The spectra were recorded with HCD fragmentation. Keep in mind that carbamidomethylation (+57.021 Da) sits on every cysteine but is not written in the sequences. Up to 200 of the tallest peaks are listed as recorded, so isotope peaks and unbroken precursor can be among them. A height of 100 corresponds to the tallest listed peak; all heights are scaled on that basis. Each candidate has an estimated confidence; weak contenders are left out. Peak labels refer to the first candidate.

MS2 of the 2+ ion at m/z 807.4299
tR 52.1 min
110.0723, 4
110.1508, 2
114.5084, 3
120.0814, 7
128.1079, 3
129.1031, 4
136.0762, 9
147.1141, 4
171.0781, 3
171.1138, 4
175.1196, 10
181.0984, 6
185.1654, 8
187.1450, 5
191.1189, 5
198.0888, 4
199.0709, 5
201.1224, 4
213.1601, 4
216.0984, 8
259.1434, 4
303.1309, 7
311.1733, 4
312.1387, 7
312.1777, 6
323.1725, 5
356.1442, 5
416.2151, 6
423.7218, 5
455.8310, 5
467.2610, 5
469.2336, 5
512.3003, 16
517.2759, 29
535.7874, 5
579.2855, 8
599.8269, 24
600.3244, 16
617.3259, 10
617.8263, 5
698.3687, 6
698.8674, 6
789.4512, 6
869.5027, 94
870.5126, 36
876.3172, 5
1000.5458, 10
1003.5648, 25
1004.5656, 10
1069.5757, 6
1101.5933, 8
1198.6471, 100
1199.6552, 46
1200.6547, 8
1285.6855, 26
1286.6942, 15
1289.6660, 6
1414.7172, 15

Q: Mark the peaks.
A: y1 +R at 175.12, y2 +H at 312.18, y4 +SL at 512.30, y7 +PFL at 869.50, y8 +M at 1000.55, y9 +T at 1101.59, y10 +P at 1198.65, y10(2+) at 599.83, y11 +S at 1285.69, b2 +IS at 201.12, b4 +QS at 416.22, y12-H2O(2+) at 698.37, y12-NH3(2+) at 698.87, b3-H2O at 311.17, int(SQ-H2O) at 198.09, int(SQ) at 216.10, int(SQS) at 303.13, imm(H) at 110.07, imm(F) at 120.08, y10(2+)+i at 600.32, y7+i at 870.51, y10+i at 1199.66, y10+2i at 1200.65, y11+i at 1286.69

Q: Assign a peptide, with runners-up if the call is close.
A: ISQSPTMPFLSLHR (99%)

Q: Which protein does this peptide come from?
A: TIR domain-containing adapter molecule 1 (TICAM1, Q8IUC6), residues 209 to 222.

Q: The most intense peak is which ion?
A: At m/z 1198.6471: y10, corresponding to the last 10 residues (PTMPFLSLHR), charge 1+.

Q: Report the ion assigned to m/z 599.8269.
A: m/z: 599.8269 | Ion: y10(2+) | Description: the last 10 residues (PTMPFLSLHR), charge 2+

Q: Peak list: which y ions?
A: y1, y2, y4, y7, y8, y9, y10 and y11.